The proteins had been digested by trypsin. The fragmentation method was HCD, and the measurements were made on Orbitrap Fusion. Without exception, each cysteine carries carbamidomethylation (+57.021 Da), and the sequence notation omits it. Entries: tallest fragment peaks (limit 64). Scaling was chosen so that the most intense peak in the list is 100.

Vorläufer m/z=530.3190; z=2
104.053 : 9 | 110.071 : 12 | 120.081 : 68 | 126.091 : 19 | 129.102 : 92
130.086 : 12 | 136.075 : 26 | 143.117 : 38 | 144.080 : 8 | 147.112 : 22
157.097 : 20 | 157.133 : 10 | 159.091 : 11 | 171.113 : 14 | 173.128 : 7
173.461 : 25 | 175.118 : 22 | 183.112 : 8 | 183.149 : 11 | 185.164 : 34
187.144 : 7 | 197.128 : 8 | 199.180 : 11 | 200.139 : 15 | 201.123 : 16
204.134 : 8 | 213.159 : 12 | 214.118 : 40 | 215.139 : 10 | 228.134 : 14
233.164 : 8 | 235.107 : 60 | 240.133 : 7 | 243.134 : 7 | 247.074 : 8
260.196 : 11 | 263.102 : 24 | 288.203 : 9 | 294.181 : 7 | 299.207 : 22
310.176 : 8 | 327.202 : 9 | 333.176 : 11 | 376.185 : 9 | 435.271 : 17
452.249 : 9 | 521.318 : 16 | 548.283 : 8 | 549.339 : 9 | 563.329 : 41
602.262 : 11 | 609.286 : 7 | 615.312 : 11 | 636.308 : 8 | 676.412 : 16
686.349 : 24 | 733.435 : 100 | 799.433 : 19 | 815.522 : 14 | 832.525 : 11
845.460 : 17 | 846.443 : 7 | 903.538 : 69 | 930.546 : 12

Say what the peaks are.
y1 +R (175.118), y2 +L (288.203), y3 +F (435.271), y4 +Q (563.329), y5 +I (676.412), y6 +G (733.435), y8 +GL (903.538), b2 +GV (157.097), b3 +G (214.118), b4 +L (327.202), a2 (129.102), a4 (299.207), int GL-28 (143.117), int GL (171.113), int GLG (228.134), immonium F (120.081)

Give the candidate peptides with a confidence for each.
{"GVGLGIQFLR": "very high, 99%"}

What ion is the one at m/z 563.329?
The ion at m/z 563.329 is y4, corresponding to the last 4 residues (QFLR), charge 1+.

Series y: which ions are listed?
y1, y2, y3, y4, y5, y6 and y8.